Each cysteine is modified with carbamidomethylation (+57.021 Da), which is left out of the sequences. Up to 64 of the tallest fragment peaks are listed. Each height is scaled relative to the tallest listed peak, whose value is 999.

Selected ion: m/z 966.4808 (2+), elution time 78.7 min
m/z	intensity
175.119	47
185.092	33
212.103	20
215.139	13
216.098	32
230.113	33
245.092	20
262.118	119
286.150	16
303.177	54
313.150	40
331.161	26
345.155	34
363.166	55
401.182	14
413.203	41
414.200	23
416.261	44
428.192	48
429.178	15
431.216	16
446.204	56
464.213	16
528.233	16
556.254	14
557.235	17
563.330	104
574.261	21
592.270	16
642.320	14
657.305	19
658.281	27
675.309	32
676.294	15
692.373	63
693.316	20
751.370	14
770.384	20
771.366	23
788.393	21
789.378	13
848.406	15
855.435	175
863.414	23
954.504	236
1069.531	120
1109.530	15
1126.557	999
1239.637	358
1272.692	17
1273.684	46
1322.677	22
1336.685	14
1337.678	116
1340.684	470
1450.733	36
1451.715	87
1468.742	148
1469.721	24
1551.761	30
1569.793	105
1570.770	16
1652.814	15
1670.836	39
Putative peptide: FNTTQTIGDVYEFIQR - very high
Theoretical neutral mass: 1930.9425 Da
Mass error: +2.4 ppm
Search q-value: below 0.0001
Order taken from the database: F1-N2
Fragment ions: 175.119 -> y1; 303.177 -> y2; 416.261 -> y3; 563.330 -> y4; 692.373 -> y5; 855.435 -> y6; 954.504 -> y7; 1069.531 -> y8; 1126.557 -> y9; 1239.637 -> y10; 1340.684 -> y11; 1468.742 -> y12; 1569.793 -> y13; 1670.836 -> y14; 262.118 -> b2; 363.166 -> b3; 464.213 -> b4; 592.270 -> b5; 693.316 -> b6; 286.150 -> y2-NH3; 1109.530 -> y9-NH3; 1322.677 -> y11-H2O; 1450.733 -> y12-H2O; 1451.715 -> y12-NH3; 1652.814 -> y14-H2O; 245.092 -> b2-NH3; 345.155 -> b3-H2O; 446.204 -> b4-H2O; 574.261 -> b5-H2O; 675.309 -> b6-H2O; 676.294 -> b6-NH3; 788.393 -> b7-H2O; 789.378 -> b7-NH3; 212.103 -> internal TQ-H2O; 215.139 -> internal TI; 216.098 -> internal NT; 230.113 -> internal TQ; 313.150 -> internal TTQ-H2O; 331.161 -> internal TTQ

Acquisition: The specimen is from Sordaria macrospora. Recorded for this sample: strain: R19027 (wild type); genotype: wild type; genome: PRJNA391581; material: mycelium; time: 7 days; medium: BMM liquid medium; method: trypsin digestion, pH 8. Protein digestion was performed with trypsin.